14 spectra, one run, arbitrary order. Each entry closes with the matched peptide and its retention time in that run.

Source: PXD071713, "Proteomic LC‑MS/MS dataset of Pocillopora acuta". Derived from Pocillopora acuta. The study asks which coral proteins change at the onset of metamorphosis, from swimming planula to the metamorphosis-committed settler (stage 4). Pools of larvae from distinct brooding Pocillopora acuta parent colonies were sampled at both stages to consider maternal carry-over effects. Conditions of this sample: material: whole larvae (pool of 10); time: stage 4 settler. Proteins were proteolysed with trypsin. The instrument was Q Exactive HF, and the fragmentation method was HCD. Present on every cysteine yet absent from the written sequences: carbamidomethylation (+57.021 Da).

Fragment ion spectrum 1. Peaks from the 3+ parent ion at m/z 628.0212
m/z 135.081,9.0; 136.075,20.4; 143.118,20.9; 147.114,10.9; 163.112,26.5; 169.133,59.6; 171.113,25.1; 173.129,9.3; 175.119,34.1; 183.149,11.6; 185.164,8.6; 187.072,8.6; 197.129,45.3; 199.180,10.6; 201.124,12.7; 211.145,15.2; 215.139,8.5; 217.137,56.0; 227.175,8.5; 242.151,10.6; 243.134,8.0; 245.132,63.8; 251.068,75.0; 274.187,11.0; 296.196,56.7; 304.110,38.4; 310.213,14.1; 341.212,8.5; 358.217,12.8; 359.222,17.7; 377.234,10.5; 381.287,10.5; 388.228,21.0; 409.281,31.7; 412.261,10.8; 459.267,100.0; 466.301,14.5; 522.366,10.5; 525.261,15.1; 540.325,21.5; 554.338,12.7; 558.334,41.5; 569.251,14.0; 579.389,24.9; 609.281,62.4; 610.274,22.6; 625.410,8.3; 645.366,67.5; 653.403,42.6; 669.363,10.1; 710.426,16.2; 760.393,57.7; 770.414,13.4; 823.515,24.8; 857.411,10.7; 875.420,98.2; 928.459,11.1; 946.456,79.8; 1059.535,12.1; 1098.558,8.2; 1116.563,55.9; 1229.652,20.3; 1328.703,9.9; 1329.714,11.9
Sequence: LMLPVVIGLADDSVANVR
Confidence: 0.99
Identified fragments: 143.118 (int(IG-CO)), 169.133 (int(PV-CO)), 171.113 (int(IG)), 175.119 (y1), 183.149 (int(LP-CO)), 187.072 (int(AD)), 197.129 (int(PV)), 211.145 (int(LP)), 217.137 (a2), 242.151 (int(GLA)), 245.132 (b2), 274.187 (y2), 296.196 (int(PVV)), 310.213 (int(LPV)), 358.217 (b3), 388.228 (y3), 409.281 (int(LPVV)), 459.267 (y4), 466.301 (int(PVVIG)), 554.338 (b5), 558.334 (y5), 579.389 (int(PVVIGL)), 625.410 (a6), 645.366 (y6), 653.403 (b6), 760.393 (y7), 823.515 (b8), 857.411 (y8-H2O), 875.420 (y8), 946.456 (y9), 1059.535 (y10), 1098.558 (y11-H2O), 1116.563 (y11), 1229.652 (y12), 1328.703 (y13), 1329.714 (y13 M+1)
Elution time: 51.5 minutes

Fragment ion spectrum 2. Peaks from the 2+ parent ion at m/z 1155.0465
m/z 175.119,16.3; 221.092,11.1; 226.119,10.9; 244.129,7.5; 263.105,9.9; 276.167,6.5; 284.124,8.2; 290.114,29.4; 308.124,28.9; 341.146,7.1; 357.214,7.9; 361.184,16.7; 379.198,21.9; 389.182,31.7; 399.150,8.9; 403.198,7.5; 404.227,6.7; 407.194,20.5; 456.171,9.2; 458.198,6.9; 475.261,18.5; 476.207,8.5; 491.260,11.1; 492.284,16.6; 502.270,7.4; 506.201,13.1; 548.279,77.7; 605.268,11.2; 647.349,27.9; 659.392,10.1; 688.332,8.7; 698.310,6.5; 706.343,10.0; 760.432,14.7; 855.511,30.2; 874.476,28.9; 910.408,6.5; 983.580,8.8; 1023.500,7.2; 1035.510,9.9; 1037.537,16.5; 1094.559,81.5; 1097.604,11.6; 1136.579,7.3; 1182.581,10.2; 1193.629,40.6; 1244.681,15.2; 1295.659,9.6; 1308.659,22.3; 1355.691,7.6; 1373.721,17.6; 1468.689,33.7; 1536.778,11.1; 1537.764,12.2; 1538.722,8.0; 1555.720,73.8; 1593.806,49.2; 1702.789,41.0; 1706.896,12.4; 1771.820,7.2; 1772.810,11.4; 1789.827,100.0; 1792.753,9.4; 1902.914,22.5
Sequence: YGSVISFSCDVGYNLVGSQTR
Confidence: 0.99
Identified fragments: 175.119 (y1), 221.092 (b2), 226.119 (int(GSV-H2O)), 244.129 (int(GSV)), 276.167 (y2), 290.114 (b3-H2O), 308.124 (b3), 357.214 (int(GSVI)), 379.198 (a4), 389.182 (b4-H2O), 404.227 (y3), 407.194 (b4), 491.260 (y4), 502.270 (b5-H2O), 548.279 (y5), 647.349 (y6), 760.432 (y7), 874.476 (y8), 1037.537 (y9), 1094.559 (y10), 1193.629 (y11), 1308.659 (y12), 1468.689 (y13), 1555.720 (y14), 1702.789 (y15), 1771.820 (y16-H2O), 1772.810 (y16-H2O M+1), 1789.827 (y16), 1902.914 (y17)
Elution time: 40.4 minutes

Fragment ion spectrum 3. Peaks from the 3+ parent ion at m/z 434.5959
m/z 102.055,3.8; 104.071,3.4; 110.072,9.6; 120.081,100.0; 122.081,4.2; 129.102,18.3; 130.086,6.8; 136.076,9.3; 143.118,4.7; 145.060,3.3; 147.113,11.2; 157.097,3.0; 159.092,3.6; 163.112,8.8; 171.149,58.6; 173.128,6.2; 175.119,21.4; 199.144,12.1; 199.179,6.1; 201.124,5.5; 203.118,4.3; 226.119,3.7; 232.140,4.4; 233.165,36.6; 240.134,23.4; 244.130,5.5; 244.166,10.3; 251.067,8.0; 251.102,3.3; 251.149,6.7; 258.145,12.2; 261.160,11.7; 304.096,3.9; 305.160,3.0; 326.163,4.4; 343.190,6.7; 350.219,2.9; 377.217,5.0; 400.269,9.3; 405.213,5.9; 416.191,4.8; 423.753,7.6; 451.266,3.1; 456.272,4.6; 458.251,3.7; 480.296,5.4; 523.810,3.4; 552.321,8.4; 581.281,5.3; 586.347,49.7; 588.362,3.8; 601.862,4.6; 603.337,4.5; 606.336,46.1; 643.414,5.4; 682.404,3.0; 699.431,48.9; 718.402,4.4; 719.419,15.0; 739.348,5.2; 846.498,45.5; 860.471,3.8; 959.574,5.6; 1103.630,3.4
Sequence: VVGSLFLWRPK
Confidence: 0.99
Identified fragments: 120.081 (F immonium), 129.102 (y1-H2O), 130.086 (y1-NH3), 145.060 (int(GS)), 147.113 (y1), 157.097 (int(VG)), 159.092 (W immonium), 171.149 (a2), 173.128 (int(SL-CO)), 199.144 (b2), 201.124 (int(SL)), 226.119 (int(VGS-H2O)), 233.165 (int(LF-CO)), 240.134 (int(GSL-H2O)), 244.130 (int(VGS)), 244.166 (y2), 258.145 (int(GSL)), 261.160 (int(LF)), 343.190 (int(WR)), 350.219 (y5(2+)), 400.269 (y3), 405.213 (int(GSLF)), 423.753 (y6(2+)), 456.272 (int(LWR)), 480.296 (y7(2+)), 523.810 (y8(2+)), 552.321 (y9(2+)), 586.347 (y4), 601.862 (y10(2+)), 603.337 (int(FLWR)), 682.404 (y5-NH3), 699.431 (y5), 846.498 (y6), 959.574 (y7), 1103.630 (y9)
Elution time: 37.3 minutes

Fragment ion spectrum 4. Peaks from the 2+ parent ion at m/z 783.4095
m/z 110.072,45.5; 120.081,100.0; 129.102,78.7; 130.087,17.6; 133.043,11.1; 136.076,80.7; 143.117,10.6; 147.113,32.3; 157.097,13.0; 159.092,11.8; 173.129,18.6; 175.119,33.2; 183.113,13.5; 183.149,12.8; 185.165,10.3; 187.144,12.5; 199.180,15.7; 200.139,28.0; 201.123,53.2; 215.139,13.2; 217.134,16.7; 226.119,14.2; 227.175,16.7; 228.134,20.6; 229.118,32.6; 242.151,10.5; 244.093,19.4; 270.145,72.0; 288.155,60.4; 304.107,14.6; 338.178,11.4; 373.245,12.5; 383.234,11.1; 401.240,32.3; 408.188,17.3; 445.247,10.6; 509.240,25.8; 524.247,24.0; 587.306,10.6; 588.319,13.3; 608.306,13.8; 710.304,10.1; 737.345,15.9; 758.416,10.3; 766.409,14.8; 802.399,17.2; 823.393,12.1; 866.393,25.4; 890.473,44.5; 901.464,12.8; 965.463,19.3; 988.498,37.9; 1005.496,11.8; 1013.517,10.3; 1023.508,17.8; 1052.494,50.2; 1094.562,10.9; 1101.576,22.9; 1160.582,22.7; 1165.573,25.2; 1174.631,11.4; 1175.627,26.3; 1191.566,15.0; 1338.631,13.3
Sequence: SSLLLSVEEVTNM[Oxidation]K
Confidence: 0.95
Identified fragments: 129.102 (y1-H2O), 130.087 (y1-NH3), 147.113 (y1), 270.145 (b3-H2O), 288.155 (b3), 373.245 (a4), 383.234 (b4-H2O), 401.240 (b4), 408.188 (y3), 509.240 (y4), 608.306 (y5), 737.345 (y6), 802.399 (y7-CH4SO), 866.393 (y7), 901.464 (y8-CH4SO), 965.463 (y8), 988.498 (y9-CH4SO), 1052.494 (y9), 1101.576 (y10-CH4SO), 1165.573 (y10)
Elution time: 38.9 minutes

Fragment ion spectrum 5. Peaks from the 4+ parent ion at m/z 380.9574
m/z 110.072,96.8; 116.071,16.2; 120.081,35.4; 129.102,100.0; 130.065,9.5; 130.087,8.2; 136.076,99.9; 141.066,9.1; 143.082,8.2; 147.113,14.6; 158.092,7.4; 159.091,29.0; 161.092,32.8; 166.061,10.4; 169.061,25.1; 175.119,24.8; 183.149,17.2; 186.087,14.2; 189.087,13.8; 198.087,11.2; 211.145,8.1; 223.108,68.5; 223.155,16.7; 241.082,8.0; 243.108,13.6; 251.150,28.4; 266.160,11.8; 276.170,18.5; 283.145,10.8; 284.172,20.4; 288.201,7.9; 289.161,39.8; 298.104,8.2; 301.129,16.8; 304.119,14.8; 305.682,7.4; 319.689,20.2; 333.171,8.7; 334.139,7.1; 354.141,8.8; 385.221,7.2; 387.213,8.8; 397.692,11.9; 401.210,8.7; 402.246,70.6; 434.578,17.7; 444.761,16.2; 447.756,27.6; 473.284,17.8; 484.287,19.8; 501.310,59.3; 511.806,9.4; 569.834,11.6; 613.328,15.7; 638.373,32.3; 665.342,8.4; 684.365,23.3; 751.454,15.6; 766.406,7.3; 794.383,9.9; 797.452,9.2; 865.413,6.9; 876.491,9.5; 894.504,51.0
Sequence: TSYFKPLAESLHK
Confidence: 0.99
Identified fragments: 110.072 (H immonium), 120.081 (F immonium), 129.102 (y1-H2O), 130.087 (y1-NH3), 136.076 (Y immonium), 147.113 (y1), 161.092 (a2), 189.087 (b2), 266.160 (y2-H2O), 284.172 (y2), 334.139 (b3-H2O), 447.756 (y8(2+)), 484.287 (y4), 511.806 (y9(2+)), 613.328 (y5), 684.365 (y6), 797.452 (y7), 876.491 (y8-H2O), 894.504 (y8)
Elution time: 26.8 minutes

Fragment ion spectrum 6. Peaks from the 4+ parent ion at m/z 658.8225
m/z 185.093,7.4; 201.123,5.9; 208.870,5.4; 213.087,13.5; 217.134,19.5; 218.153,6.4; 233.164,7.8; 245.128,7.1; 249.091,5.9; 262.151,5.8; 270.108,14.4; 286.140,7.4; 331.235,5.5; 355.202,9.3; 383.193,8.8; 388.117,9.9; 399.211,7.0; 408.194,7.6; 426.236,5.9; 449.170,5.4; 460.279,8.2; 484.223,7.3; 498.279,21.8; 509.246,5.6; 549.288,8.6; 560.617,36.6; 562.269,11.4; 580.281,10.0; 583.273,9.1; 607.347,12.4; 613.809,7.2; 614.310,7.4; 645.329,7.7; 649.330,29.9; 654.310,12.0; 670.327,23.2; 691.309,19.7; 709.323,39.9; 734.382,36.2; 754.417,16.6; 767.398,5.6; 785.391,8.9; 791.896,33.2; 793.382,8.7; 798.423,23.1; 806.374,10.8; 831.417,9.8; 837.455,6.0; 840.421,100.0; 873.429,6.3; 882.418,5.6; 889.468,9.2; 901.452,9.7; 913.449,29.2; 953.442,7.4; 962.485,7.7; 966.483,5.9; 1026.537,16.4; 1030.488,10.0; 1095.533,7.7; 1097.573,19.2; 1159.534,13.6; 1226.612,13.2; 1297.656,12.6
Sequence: LFM[Oxidation]TAEPFPDGLAEAIDKGDVHSR
Confidence: 0.99
Identified fragments: 185.093 (int(PD-CO)), 213.087 (int(PD)), 217.134 (int(PF-CO)), 233.164 (a2), 245.128 (int(PF)), 249.091 (int(M[Oxidation]T)), 262.151 (y2), 270.108 (int(PDG)), 286.140 (int(DGL)), 383.193 (int(PDGL)), 399.211 (y3), 408.194 (b3), 449.170 (int(M[Oxidation]TAE)), 498.279 (y4), 509.246 (b4), 549.288 (y10(2+)), 560.617 (y16(3+)), 562.269 (b5-H2O), 580.281 (b5), 583.273 (int(PDGLAE)), 613.809 (y11(2+)), 614.310 (y11(2+) M+1), 645.329 (b6-CH4SO), 649.330 (y12(2+)), 670.327 (y6), 691.309 (b6-H2O), 709.323 (b6), 734.382 (y14(2+)), 791.896 (y15(2+)), 798.423 (y7), 806.374 (b7), 831.417 (y16-H2O(2+)), 840.421 (y16(2+)), 913.449 (y8), 953.442 (b8), 962.485 (y18(2+)), 1026.537 (y9), 1097.573 (y10), 1226.612 (y11), 1297.656 (y12)
Elution time: 38.2 minutes

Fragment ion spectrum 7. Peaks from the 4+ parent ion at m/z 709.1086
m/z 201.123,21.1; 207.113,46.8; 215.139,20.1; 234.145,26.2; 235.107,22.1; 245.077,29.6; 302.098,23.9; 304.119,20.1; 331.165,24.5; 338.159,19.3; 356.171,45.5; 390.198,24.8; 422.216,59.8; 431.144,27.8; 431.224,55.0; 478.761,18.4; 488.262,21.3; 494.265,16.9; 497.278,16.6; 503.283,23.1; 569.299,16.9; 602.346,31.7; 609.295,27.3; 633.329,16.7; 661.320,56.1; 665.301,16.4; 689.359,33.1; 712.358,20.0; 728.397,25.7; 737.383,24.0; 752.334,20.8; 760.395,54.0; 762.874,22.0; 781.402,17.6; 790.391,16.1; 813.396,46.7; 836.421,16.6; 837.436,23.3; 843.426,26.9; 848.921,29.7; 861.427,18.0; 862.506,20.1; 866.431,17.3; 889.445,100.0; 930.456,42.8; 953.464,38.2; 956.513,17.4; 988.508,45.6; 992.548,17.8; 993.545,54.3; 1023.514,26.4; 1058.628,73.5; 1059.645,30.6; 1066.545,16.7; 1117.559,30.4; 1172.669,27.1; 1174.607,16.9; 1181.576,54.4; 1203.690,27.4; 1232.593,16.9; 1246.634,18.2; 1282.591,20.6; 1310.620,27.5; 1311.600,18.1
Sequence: AFHPAHVTIYATTLEDLSEKDIM[Oxidation]SK
Confidence: 0.99
Identified fragments: 201.123 (int(VT)), 207.113 (int(YA-CO)), 215.139 (int(TI)), 234.145 (y2), 235.107 (int(YA)), 245.077 (int(ED)), 331.165 (b6(2+)), 338.159 (b3-H2O), 356.171 (b3), 422.216 (b8-H2O(2+)), 431.224 (b8(2+)), 478.761 (b9-H2O(2+)), 494.265 (y4), 569.299 (b10(2+)), 609.295 (y5), 633.329 (a6), 661.320 (b6), 712.358 (y12(2+)), 737.383 (y6), 760.395 (b7), 762.874 (y13(2+)), 781.402 (y14-CH4SO(2+)), 813.396 (y14(2+)), 843.426 (b8-H2O), 848.921 (y15(2+)), 861.427 (b8), 866.431 (y7), 930.456 (y16(2+)), 953.464 (y8), 956.513 (b9-H2O), 1066.545 (y9), 1181.576 (y10), 1310.620 (y11)
Elution time: 33.7 minutes

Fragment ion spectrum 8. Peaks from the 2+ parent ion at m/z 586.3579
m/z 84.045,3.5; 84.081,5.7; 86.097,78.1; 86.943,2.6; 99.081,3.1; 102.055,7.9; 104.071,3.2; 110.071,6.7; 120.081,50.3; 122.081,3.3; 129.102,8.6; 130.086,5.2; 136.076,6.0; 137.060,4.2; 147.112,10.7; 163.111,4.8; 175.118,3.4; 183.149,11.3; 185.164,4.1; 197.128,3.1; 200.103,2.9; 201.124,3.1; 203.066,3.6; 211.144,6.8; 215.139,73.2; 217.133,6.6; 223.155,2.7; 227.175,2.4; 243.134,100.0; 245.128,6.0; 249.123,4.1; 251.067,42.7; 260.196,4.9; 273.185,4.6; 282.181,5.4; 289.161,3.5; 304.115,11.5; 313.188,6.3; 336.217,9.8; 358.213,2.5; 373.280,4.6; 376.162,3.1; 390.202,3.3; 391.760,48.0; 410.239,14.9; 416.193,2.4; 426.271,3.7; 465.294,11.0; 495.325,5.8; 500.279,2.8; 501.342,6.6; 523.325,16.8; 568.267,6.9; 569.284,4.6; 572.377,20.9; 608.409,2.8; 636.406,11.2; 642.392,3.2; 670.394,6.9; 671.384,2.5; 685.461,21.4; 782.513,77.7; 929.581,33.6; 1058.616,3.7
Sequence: LEFPLAQLLK
Confidence: 0.99
Identified fragments: 84.045 (E-H2O immonium), 84.081 (K-NH3 immonium), 86.097 (L/I immonium), 102.055 (E immonium), 120.081 (F immonium), 129.102 (y1-H2O), 130.086 (y1-NH3), 147.112 (y1), 183.149 (int(PL-CO)), 200.103 (int(AQ)), 211.144 (int(PL)), 215.139 (a2), 217.133 (int(FP-CO)), 227.175 (int(LL)), 243.134 (b2), 245.128 (int(FP)), 260.196 (y2), 282.181 (int(PLA)), 313.188 (int(LAQ)), 358.213 (int(FPL)), 373.280 (y3), 390.202 (b3), 391.760 (y7(2+)), 410.239 (int(PLAQ)), 426.271 (int(LAQL)), 465.294 (y8(2+)), 501.342 (y4), 523.325 (int(PLAQL)), 572.377 (y5), 636.406 (int(PLAQLL)), 685.461 (y6), 782.513 (y7), 929.581 (y8), 1058.616 (y9)
Elution time: 50.5 minutes

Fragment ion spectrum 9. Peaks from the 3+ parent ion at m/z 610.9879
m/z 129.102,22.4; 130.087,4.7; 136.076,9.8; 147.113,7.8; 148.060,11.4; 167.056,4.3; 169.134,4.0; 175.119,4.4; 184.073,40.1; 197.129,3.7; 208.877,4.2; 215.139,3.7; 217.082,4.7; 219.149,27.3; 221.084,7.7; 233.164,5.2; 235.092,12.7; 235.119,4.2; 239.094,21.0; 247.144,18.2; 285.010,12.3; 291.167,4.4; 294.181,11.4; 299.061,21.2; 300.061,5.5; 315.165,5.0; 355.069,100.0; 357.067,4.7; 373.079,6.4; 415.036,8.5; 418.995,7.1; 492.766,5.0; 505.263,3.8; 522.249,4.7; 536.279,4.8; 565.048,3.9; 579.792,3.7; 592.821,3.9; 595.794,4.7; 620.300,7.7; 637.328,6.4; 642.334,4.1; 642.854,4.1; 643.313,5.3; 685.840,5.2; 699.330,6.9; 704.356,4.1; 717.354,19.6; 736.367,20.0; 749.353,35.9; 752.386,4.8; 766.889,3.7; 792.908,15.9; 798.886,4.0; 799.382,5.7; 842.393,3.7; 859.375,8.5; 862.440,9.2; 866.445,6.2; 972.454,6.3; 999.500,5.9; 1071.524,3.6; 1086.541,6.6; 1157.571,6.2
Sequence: VFITNVASHGGKPNDFK
Confidence: 0.99
Identified fragments: 129.102 (y1-H2O), 130.087 (y1-NH3), 147.113 (y1), 219.149 (a2), 247.144 (b2), 294.181 (y2), 315.165 (int(TNV)), 505.263 (b10-NH3(2+)), 620.300 (y5), 685.840 (y13(2+)), 736.367 (y14(2+)), 792.908 (y15(2+)), 862.440 (y8), 866.445 (y16(2+)), 999.500 (y9), 1086.541 (y10), 1157.571 (y11)
Elution time: 23.7 minutes

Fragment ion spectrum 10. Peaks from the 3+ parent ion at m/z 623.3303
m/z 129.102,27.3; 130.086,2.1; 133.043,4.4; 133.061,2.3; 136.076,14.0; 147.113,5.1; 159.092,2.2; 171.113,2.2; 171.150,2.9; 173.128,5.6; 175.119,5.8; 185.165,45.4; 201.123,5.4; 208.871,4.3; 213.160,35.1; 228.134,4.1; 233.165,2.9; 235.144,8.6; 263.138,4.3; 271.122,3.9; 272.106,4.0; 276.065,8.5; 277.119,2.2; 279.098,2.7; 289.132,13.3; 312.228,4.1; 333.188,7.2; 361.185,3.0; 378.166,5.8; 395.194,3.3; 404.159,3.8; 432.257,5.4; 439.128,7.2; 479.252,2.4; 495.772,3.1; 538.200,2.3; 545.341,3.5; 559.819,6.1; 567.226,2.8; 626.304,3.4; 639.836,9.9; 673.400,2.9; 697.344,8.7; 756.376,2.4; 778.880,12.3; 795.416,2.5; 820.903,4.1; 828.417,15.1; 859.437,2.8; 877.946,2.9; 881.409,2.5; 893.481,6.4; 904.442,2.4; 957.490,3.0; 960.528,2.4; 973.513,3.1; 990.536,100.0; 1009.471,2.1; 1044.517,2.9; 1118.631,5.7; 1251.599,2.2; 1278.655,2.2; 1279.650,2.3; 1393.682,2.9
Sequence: IVVYDCKPGYQLVGTR
Confidence: 0.99
Identified fragments: 133.043 (C(cam) immonium), 136.076 (Y immonium), 175.119 (y1), 185.165 (a2), 213.160 (b2), 235.144 (int(VY-CO)), 263.138 (int(VY)), 276.065 (int(DC)), 279.098 (int(YD)), 289.132 (int(CK)), 312.228 (b3), 333.188 (y3), 378.166 (int(VYD)), 404.159 (int(DCK)), 432.257 (y4), 439.128 (int(YDC)), 479.252 (b8-H2O(2+)), 495.772 (y9(2+)), 538.200 (int(VYDC)), 545.341 (y5), 559.819 (y10(2+)), 567.226 (int(YDCK)), 639.836 (y11(2+)), 673.400 (y6), 697.344 (y12(2+)), 778.880 (y13(2+)), 828.417 (y14(2+)), 877.946 (y15(2+)), 893.481 (y8), 957.490 (b8-H2O), 973.513 (y9-NH3), 990.536 (y9), 1118.631 (y10), 1278.655 (y11), 1279.650 (y11 M+1), 1393.682 (y12)
Elution time: 28.3 minutes

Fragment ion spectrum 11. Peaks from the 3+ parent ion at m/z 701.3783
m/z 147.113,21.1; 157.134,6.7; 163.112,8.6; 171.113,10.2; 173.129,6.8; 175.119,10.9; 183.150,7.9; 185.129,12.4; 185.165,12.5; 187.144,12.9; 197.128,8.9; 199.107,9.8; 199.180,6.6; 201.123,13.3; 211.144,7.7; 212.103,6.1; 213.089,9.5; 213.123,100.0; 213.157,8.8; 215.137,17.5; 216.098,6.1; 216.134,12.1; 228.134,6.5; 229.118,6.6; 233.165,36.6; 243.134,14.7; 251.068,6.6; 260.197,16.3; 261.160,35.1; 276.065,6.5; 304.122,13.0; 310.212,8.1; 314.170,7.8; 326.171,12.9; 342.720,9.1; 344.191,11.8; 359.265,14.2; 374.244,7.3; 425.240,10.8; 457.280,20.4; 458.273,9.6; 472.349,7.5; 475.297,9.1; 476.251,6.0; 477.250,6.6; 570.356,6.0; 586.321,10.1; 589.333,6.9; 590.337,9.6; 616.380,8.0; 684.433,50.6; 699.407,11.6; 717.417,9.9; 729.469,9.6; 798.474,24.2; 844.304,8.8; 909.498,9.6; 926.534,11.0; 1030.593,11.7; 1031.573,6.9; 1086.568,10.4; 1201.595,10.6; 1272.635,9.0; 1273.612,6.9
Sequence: IFLTIELADCQNPDIVLK
Confidence: 0.99
Identified fragments: 147.113 (y1), 233.165 (a2), 260.197 (y2), 261.160 (b2), 314.170 (int(ELA)), 326.171 (int(PDI)), 342.720 (y6(2+)), 359.265 (y3), 374.244 (b3), 425.240 (int(PDIV)), 457.280 (b4-H2O), 472.349 (y4), 475.297 (b4), 570.356 (b5-H2O), 684.433 (y6), 699.407 (b6-H2O), 717.417 (b6), 798.474 (y7), 909.498 (y8-NH3), 926.534 (y8), 1086.568 (y9), 1201.595 (y10), 1272.635 (y11)
Elution time: 46.4 minutes

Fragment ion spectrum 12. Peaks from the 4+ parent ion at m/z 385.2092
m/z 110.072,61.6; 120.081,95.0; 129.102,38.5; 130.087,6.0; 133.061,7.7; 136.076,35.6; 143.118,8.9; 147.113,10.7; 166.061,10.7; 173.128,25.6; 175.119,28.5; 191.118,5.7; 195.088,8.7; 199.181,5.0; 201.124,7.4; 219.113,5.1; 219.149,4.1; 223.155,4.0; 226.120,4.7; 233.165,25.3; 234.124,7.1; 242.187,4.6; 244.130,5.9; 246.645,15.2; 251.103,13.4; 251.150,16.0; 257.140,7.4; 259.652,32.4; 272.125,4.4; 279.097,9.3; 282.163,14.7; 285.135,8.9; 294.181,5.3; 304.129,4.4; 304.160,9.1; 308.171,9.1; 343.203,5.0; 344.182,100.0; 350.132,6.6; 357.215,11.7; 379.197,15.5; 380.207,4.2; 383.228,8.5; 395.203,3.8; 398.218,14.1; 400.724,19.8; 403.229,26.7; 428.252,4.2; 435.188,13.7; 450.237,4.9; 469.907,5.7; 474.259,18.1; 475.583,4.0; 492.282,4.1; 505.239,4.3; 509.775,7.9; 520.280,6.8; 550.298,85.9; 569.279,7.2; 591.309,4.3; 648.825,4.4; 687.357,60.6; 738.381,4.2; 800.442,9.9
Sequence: LKDYAFIHFVER
Confidence: 0.99
Identified fragments: 110.072 (H immonium), 120.081 (F immonium), 136.076 (Y immonium), 175.119 (y1), 191.118 (int(AF-CO)), 219.113 (int(AF)), 223.155 (int(IH-CO)), 242.187 (b2), 244.130 (int(KD)), 251.103 (int(DY-CO)), 251.150 (int(IH)), 257.140 (int(HF-CO)), 279.097 (int(DY)), 285.135 (int(HF)), 304.160 (y2), 344.182 (y5(2+)), 350.132 (int(DYA)), 357.215 (b3), 379.197 (b9(3+)), 398.218 (int(FIH)), 400.724 (y6(2+)), 403.229 (y3), 474.259 (y7(2+)), 475.583 (y11(3+)), 492.282 (a4), 509.775 (y8(2+)), 520.280 (b4), 550.298 (y4), 591.309 (b5), 648.825 (y10(2+)), 687.357 (y5), 738.381 (b6), 800.442 (y6)
Elution time: 32.0 minutes

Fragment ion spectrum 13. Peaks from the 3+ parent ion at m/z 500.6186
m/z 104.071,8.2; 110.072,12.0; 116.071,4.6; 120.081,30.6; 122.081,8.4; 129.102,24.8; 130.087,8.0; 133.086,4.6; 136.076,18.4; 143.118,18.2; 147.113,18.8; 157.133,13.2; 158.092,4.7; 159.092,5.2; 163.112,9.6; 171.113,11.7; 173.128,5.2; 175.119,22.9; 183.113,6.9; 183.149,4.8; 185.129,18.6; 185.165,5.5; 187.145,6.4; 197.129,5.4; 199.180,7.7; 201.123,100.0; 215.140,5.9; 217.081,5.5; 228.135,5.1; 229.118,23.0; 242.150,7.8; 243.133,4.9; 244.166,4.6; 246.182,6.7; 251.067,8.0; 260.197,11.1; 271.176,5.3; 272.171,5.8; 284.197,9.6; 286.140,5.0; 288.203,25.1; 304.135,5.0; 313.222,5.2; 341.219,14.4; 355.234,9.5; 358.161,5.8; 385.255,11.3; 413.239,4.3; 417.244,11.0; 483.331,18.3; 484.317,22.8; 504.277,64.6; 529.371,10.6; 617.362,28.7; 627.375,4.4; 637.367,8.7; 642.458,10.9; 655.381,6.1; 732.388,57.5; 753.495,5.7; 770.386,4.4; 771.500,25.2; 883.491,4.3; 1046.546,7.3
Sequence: IAVGIGSGIDISELR
Confidence: 0.99
Identified fragments: 157.133 (a2), 158.092 (y1-NH3), 175.119 (y1), 185.129 (b2), 228.135 (int(AVG)), 271.176 (y2-NH3), 284.197 (b3), 286.140 (int(GID)), 288.203 (y2), 313.222 (a4), 341.219 (b4), 417.244 (y3), 504.277 (y4), 617.362 (y5), 637.367 (b8-H2O), 655.381 (b8), 732.388 (y6), 883.491 (b10), 1046.546 (y10)
Elution time: 39.5 minutes

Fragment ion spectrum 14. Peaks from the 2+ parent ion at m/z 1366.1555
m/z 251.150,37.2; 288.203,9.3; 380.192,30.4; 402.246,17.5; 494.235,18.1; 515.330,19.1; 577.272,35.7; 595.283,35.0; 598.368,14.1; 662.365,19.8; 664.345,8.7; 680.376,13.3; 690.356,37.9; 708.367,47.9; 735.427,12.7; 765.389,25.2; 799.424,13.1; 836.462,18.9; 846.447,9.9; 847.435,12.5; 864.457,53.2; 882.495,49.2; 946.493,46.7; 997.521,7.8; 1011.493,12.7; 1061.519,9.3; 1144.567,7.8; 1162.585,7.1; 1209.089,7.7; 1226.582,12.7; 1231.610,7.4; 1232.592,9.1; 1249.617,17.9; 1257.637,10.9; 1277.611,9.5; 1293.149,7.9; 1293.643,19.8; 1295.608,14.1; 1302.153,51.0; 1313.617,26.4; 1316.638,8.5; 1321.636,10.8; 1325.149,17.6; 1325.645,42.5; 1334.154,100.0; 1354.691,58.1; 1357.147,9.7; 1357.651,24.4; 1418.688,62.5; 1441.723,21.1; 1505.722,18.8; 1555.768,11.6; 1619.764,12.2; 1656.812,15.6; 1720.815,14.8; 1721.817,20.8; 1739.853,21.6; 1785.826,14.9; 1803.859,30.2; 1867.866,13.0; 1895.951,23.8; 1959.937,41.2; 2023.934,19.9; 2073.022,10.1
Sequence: LHENTIGVM[Oxidation]TNSPPYDFHM[Oxidation]LNLR
Confidence: 0.98
Identified fragments: 251.150 (b2), 288.203 (y2), 380.192 (b3), 402.246 (y3), 494.235 (b4), 515.330 (y4), 577.272 (b5-H2O), 595.283 (b5), 598.368 (y5-CH4SO), 662.365 (y5), 680.376 (a6), 690.356 (b6-H2O), 708.367 (b6), 735.427 (y6-CH4SO), 765.389 (b7), 799.424 (y6), 836.462 (a8), 846.447 (b8-H2O), 847.435 (b8-NH3), 864.457 (b8), 882.495 (y7-CH4SO), 946.493 (y7), 997.521 (y8-CH4SO), 1011.493 (b9), 1061.519 (y8), 1162.585 (b11-CH4SO), 1226.582 (b11), 1249.617 (b12-CH4SO), 1257.637 (y10-CH4SO), 1295.608 (b12-H2O), 1313.617 (b12), 1321.636 (y10), 1334.154 (precursor-CH4SO(2+)), 1354.691 (y11-CH4SO), 1357.147 (precursor-H2O(2+)), 1357.651 (precursor-NH3(2+)), 1418.688 (y11), 1441.723 (y12-CH4SO), 1505.722 (y12), 1555.768 (y13-CH4SO), 1619.764 (y13), 1656.812 (y14-CH4SO), 1720.815 (y14), 1721.817 (b16-CH4SO), 1785.826 (b16), 1803.859 (y15-CH4SO), 1959.937 (y17-CH4SO), 2023.934 (y17), 2073.022 (y18-CH4SO)
Elution time: 31.9 minutes